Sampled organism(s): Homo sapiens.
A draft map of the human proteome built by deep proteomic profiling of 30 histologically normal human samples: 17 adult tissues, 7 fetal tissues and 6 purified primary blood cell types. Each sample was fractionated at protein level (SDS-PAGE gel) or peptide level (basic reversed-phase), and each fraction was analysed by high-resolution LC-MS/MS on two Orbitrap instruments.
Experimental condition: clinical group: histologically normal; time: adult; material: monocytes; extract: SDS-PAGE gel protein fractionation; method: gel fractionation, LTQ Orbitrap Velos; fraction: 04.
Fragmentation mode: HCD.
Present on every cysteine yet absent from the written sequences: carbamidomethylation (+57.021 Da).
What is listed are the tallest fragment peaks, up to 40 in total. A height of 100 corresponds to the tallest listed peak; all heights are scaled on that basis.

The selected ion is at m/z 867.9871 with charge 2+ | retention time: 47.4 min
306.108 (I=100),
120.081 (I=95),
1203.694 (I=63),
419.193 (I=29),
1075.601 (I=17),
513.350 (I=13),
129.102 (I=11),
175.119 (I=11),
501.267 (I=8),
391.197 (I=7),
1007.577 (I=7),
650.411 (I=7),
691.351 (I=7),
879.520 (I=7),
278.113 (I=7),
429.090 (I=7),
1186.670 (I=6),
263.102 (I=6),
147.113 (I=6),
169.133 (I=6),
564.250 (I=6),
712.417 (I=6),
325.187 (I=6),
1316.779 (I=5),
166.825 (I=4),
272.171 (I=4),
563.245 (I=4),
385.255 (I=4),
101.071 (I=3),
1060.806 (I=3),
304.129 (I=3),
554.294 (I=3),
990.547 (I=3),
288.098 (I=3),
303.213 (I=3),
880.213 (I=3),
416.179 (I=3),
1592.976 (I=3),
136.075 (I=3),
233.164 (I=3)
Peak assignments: imm. Q at 101.071; imm. F at 120.081; y1-H2O at 129.102; y1 at 147.113; a2 at 278.113; b2-H2O at 288.098; y2 at 303.213; b2 at 306.108; int PVQ at 325.187; a3 at 391.197; b3 at 419.193; y4 at 513.350; int PVQTQ at 554.294; y5 at 650.411; int PVQTQH at 691.351; y7 at 879.520; y8-NH3 at 990.547; y8 at 1007.577; y10-NH3 at 1186.670; y10 at 1203.694; y11 at 1316.779
Proposed peptide: (carb)-DFLIPVQTQHPIRK
Estimated confidence: high, 99%
Modifications: carbamylation on the N-terminus | Chemical formula: C79H127N23O21 | Precursor error: +1.1 ppm | From protein: Glucose-6-phosphate isomerase (GPI, P06744) | Protein positions: 405-418 | Organism: Homo sapiens | Neutral mass: 1733.960 Da | Residues the ladder does not order: D1-F2, P5-V6, T8-Q9, P11-I12